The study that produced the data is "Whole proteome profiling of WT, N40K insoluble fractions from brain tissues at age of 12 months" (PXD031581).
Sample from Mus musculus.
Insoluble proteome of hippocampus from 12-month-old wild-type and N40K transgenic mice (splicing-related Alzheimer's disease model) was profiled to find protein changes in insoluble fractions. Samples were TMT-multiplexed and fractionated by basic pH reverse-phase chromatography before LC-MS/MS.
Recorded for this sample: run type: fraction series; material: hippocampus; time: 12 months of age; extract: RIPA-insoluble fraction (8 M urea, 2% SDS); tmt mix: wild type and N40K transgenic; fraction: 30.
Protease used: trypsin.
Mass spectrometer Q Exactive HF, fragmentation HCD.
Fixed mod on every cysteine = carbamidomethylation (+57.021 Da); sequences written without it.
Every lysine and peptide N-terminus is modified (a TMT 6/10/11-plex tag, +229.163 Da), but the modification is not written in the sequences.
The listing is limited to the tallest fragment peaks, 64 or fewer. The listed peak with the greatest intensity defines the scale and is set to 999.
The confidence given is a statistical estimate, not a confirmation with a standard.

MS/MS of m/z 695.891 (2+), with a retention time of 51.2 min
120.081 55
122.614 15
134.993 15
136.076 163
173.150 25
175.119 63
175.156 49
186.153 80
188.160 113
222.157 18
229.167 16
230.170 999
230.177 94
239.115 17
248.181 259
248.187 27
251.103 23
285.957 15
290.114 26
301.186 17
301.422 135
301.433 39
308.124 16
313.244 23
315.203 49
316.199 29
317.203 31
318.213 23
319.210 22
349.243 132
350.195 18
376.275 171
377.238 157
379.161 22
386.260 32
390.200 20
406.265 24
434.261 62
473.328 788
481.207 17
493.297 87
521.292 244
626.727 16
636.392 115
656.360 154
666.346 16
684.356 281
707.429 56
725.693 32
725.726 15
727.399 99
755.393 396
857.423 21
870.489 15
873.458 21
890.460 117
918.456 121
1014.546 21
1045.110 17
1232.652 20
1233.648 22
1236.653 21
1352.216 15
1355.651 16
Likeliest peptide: FGSYAYPK
Conf.: 99%
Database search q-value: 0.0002; Stretches of unproven order: none
Fragment assignments: 230.170 whole tag, 473.328 y2, 755.393 b5, 684.356 b4, 521.292 b3, 376.275 y1, 136.076 immonium Y, 377.238 b1, 656.360 a4, 349.243 a1, 918.456 b6, 890.460 a6, 636.392 y3, 727.399 a5, 493.297 a3, 434.261 b2, 707.429 y4, 120.081 immonium F, 290.114 int(GSY-H2O), 406.265 a2, 251.103 int(SY), 379.161 int(GSYA), 1014.546 y7, 666.346 b4-H2O, 308.124 int(GSY), 870.489 y5